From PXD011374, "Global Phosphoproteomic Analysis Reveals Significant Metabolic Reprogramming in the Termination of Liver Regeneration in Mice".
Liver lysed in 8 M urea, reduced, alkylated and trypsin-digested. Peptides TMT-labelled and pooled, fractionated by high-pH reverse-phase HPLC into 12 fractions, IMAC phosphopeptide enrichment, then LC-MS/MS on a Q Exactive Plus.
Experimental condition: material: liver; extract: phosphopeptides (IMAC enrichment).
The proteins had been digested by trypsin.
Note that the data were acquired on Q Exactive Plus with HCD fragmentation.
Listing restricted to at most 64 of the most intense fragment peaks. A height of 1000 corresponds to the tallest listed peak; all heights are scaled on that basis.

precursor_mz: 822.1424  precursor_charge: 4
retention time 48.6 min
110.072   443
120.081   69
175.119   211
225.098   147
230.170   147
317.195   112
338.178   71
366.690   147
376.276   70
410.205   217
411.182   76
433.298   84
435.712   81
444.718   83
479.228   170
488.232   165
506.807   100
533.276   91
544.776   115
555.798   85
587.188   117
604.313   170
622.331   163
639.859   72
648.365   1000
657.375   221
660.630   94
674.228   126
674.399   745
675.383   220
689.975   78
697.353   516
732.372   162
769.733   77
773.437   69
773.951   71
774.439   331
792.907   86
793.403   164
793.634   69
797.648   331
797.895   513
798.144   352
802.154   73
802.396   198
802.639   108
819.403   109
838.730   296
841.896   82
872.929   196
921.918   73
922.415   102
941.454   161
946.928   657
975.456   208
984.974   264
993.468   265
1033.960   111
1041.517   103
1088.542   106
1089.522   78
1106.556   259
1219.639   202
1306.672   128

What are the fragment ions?
110.072 → H immonium
120.081 → F immonium
175.119 → y1
225.098 → internal SH
230.170 → whole tag
317.195 → y3
506.807 → y9-H3PO4++
533.276 → b3
555.798 → y9++
604.313 → b4
648.365 → y12-H3PO4++
657.375 → y6-NH3
660.630 → y17+++
674.399 → y6
697.353 → y12++
732.372 → b6
792.907 → y15-H3PO4++
793.403 → y15-H3PO4++ 13C
797.648 → precursor-H3PO4++++
797.895 → precursor-H3PO4++++ 13C
798.144 → precursor-H3PO4++++ 13C2
819.403 → b7
841.896 → y15++
872.929 → y16-H3PO4++
921.918 → y16++
922.415 → y16++ 13C
941.454 → y17-H3PO4++
946.928 → b17++
975.456 → b9-H2O
984.974 → y18-H3PO4++
993.468 → b9
1033.960 → y18++
1041.517 → y19-H3PO4++
1088.542 → b10-H2O
1106.556 → b10
1219.639 → b11
1306.672 → b12

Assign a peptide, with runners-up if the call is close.
[TMT6plex]-SSEAAGSSSLISHC[Carbamidomethyl]SSDPADRLS[Phospho]PFLAAR
Posterior probability: 99%